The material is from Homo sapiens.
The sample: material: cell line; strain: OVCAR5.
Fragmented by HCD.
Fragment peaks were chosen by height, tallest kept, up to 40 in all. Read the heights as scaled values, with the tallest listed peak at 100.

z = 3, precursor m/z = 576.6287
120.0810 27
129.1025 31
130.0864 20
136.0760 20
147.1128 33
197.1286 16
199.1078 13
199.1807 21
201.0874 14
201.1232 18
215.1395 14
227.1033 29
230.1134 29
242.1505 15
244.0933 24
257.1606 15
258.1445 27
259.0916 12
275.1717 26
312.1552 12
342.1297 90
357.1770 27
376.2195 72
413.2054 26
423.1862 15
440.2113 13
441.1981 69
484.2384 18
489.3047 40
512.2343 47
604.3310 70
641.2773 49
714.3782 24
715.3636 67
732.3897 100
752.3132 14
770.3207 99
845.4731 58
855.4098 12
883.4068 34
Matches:
- PEDVAEELIQDITQK: secure
Modified residues: none
Molecular formula: C74H122N18O29
Mass error: +1.0 ppm
Backbone bonds with an ion: 13 of 14
Residues the ladder does not order: P1-E2
Ions assigned:
ion	m/z
y1-18	129.10
y1-17	130.09
y1	147.11
int(IT-18)	197.13
a2	199.11
int(AE)	201.09
int(IT)	215.14
b2	227.10
int(TQ)	230.11
int(IQ)	242.15
int(QD)	244.09
y2-18	257.16
y2-17	258.14
int(EE)	259.09
y2	275.17
b3	342.13
int(IQD)	357.18
y3	376.22
a4	413.21
b4-18	423.19
b4	441.20
a5	484.24
y4	489.30
b5	512.23
y5	604.33
b6	641.28
y6-18	714.38
y6-17	715.36
y6	732.39
b7-18	752.31
b7	770.32
y7	845.47
a8	855.41
b8	883.41